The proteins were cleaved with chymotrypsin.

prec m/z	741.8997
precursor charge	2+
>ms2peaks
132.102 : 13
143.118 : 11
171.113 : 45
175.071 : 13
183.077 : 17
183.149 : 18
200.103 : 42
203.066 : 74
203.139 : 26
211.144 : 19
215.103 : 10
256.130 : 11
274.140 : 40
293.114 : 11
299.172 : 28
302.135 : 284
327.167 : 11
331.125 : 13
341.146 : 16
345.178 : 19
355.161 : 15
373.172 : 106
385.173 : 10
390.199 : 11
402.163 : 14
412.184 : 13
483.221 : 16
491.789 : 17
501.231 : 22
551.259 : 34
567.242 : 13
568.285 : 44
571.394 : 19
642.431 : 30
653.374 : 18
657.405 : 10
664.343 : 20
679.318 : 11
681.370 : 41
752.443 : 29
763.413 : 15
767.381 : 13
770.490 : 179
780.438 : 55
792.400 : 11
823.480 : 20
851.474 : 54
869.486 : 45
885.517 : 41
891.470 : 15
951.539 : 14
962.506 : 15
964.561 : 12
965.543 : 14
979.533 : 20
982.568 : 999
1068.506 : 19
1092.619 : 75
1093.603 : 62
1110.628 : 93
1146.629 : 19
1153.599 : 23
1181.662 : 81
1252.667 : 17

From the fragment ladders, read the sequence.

The precursor ion (m/z 741.8997, charge 2+) has a neutral mass of 1481.785 Da.

From a start of water plus a proton (19.018), the y ions read from the C-terminal end:
y1 132.102: +113.084 = L/I
y2 203.139: +71.037 = A
y? 571.394: +368.255 = a gap that this step does not resolve
y? 642.431: +71.037 = A
y? 770.490: +128.059 = Q
y? 885.517: +115.027 = D
y? 982.568: +97.051 = P
y? 1110.628: +128.060 = Q
y? 1181.662: +71.034 = A
From: last y ion; to: whole peptide (MH+); difference: 301.13 = a gap that this step does not resolve

b series, reading in from the N-terminus, initial value a proton (1.007):
b2 203.066: +202.059 = a gap that fits A + M, or D + S (order open)
b3 302.135: +99.069 = V
b4 373.172: +71.037 = A
b5 501.231: +128.059 = Q
b? 1068.506: +567.275 = a gap that this step does not resolve

Joining the ladders at b 1068.506 and y 571.394: 156.10 = R
Joining the ladders at b 1068.506 and y 203.139: 212.15 = a gap that fits L/I + V (order open)

These steps get as far as {202.059}VAQPDQAR{212.15}AL, leaving the gaps open. L = Leu or Ile.

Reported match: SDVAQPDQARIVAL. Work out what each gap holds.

- SD: calculated 202.059, observed 202.059
- IV: calculated 212.152, observed 212.15
Total: 1481.784 Da calculated, 1481.785 Da from the precursor.

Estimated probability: 0.99
Peaks accounted for:
ion	m/z
y1	132.102
y2	203.139
y5	571.394
y6	642.431
y7	770.490
y8	885.517
y9	982.568
y9^2	491.789
y10	1110.628
y11	1181.662
b2	203.066
b3	302.135
b4	373.172
b5	501.231
b10	1068.506
y9-H2O	964.561
y9-NH3	965.543
y10-H2O	1092.619
y10-NH3	1093.603
b4-H2O	355.161
b5-H2O	483.221
a2	175.071
a3	274.140
a4	345.178
internal VA-CO	143.118
internal VA	171.113
internal AQ	200.103
internal DV	215.103
internal VAQ	299.172
internal QPD	341.146
internal AQPD	412.184
internal PDQAR	568.285
internal PDQARI	681.370